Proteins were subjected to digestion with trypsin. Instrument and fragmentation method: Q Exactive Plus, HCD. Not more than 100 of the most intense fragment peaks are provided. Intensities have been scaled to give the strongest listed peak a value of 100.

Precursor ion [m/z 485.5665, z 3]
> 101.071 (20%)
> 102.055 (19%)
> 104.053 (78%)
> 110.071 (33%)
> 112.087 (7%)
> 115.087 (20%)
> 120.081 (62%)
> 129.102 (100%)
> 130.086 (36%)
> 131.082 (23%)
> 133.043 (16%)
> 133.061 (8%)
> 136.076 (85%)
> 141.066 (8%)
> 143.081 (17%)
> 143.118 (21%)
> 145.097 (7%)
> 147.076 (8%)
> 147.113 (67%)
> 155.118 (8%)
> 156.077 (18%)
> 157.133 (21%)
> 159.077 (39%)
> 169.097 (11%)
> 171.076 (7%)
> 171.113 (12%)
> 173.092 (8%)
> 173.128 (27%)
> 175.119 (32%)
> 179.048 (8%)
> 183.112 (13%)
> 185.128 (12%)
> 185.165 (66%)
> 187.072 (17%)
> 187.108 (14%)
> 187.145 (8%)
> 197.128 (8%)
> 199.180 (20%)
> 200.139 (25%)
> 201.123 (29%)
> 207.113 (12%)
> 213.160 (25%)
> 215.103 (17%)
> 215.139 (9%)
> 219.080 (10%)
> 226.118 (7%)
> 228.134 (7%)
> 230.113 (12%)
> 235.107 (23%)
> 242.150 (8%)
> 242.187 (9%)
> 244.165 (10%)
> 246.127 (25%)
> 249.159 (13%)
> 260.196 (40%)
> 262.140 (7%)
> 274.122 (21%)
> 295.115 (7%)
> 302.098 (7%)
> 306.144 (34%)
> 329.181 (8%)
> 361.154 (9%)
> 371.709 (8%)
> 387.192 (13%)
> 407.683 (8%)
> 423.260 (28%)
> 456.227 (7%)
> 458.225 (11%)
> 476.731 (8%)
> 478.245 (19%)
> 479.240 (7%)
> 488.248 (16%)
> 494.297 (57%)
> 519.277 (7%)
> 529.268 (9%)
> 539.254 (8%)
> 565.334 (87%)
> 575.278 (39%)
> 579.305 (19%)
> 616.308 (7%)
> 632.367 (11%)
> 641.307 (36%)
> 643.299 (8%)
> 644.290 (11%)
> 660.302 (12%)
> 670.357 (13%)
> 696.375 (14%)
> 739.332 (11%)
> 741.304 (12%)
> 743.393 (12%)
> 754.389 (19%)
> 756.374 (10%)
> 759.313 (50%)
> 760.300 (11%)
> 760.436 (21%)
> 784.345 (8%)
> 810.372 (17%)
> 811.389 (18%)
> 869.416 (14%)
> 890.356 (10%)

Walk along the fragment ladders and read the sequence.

Charge 3+ and m/z 485.5665 put the neutral mass of the precursor at 1453.678 Da.

y series, reading in from the C-terminus, initial value water plus a proton (19.018):
y1 147.113: +128.095 = K
y2 260.196: +113.083 = L/I
y3 423.260: +163.064 = Y
y4 494.297: +71.037 = A
y5 565.334: +71.037 = A
y6 696.375: +131.041 = M
From: last y ion; to: whole peptide (MH+); difference: 758.31 = a gap, left open

In the b series, reading runs from the N-terminus and begins at a proton (1.007):
b2 200.139: +199.132 = possibly A + K (order not shown)
b3 329.181: +129.042 = E
b4 458.225: +129.044 = E
b? 644.290: +186.065 = possibly W, or A + D, or E + G (order not shown)
b? 759.313: +115.023 = D
b? 890.356: +131.043 = M

Putting the steps together: {199.132}EE{186.065}DMAAYLK. This is not a full sequence. Mass does not tell L from I, so L stands for either.

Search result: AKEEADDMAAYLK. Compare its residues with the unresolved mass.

AK accounts for the 199.132 gap (calc. 199.132).
AD accounts for the 186.065 gap (calc. 186.064).
The peptide's calculated mass is 1453.676 Da.

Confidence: 99%
Matched peaks: 147.113 y1+, 260.196 y2+, 423.260 y3+, 494.297 y4+, 565.334 y5+, 696.375 y6+, 200.139 b2+, 329.181 b3+, 458.225 b4+, 644.290 b6+, 759.313 b7+, 890.356 b8+, 129.102 y1-H2O+, 130.086 y1-NH3+, 242.187 y2-H2O+, 183.112 b2-NH3+, 741.304 b7-H2O+, 274.122 internal-MAA, 302.098 internal-ADD, 306.144 internal-AAY, 102.055 immonium E, 104.053 immonium M, 136.076 immonium Y